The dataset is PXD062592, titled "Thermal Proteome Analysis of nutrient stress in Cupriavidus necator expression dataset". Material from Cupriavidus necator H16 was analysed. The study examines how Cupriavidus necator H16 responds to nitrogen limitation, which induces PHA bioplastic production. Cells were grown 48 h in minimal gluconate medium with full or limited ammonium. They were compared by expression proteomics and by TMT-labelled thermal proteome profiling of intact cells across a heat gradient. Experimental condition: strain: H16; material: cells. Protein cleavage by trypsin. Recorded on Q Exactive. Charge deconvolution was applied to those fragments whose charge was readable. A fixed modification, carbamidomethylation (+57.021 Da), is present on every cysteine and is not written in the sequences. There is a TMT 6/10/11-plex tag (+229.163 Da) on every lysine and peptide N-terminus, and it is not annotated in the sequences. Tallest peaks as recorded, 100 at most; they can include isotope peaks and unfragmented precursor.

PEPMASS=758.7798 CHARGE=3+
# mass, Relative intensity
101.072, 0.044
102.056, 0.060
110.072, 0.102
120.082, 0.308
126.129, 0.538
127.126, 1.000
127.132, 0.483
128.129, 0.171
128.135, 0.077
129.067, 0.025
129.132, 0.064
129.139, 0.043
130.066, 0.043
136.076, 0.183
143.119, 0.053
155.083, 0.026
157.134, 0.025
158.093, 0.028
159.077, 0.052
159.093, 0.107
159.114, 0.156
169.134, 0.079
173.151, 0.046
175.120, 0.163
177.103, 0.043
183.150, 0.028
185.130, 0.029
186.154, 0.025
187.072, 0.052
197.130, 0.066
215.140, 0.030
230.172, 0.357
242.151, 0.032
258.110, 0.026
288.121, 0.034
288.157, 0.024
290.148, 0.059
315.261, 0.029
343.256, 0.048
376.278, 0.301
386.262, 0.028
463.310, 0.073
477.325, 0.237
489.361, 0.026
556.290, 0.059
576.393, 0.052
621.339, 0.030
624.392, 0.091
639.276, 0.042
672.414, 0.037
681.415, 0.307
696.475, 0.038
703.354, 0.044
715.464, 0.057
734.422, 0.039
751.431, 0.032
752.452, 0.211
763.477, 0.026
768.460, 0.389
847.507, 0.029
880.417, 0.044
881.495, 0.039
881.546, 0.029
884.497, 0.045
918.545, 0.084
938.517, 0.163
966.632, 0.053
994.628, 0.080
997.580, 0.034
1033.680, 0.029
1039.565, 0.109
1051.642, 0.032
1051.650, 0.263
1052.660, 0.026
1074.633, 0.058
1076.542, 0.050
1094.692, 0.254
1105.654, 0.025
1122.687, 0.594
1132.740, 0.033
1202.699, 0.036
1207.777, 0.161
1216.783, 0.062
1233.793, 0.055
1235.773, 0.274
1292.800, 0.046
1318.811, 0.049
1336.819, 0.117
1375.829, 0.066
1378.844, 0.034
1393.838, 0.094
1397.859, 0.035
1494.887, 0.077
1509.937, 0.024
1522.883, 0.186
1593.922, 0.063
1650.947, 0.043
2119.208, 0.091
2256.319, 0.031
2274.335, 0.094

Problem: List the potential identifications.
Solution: IRPGDILGALTGEAGFTK
Match confidence: very high, 99%

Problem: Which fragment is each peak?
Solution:
127.126,reporter ion
1122.687,b9
126.129,reporter ion
127.132,reporter ion
768.460,b5
230.172,intact tag
120.082,imm. F
681.415,y4
376.278,y1
1235.773,b10
1094.692,a9
477.325,y2
752.452,y5
1522.883,b13
128.129,reporter ion
938.517,y7
1207.777,a10
1336.819,b11
1039.565,y8
2274.335,precursor
1393.838,b12
624.392,y3
994.628,b7
128.135,reporter ion
1494.887,a13
1375.829,b12-H2O
197.130,internal LT-H2O
129.132,reporter ion
1593.922,b14
102.056,imm. E
966.632,a7
159.077,internal TG
187.072,internal GE
1318.811,b11-H2O
343.256,b1
101.072,internal GA-CO
1650.947,b15
129.139,reporter ion
881.495,y6
288.121,internal TGE
242.151,internal LGA
751.431,b5-NH3
1051.642,b8
215.140,internal LT
881.546,b6
185.130,internal AL
315.261,a1
258.110,internal GEA
155.083,internal PG
129.067,internal GA
157.134,internal AL-CO
1105.654,b9-NH3

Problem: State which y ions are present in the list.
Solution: y1, y2, y3, y4, y5, y6, y7 and y8.

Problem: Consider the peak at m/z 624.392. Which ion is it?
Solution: The peak at m/z 624.392 belongs to y3, i.e. the last 3 residues (FTK), charge 1+.

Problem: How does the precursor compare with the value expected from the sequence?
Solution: Against the calculated m/z of 758.7789, the error is +1.2 ppm.

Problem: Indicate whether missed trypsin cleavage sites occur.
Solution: There are none.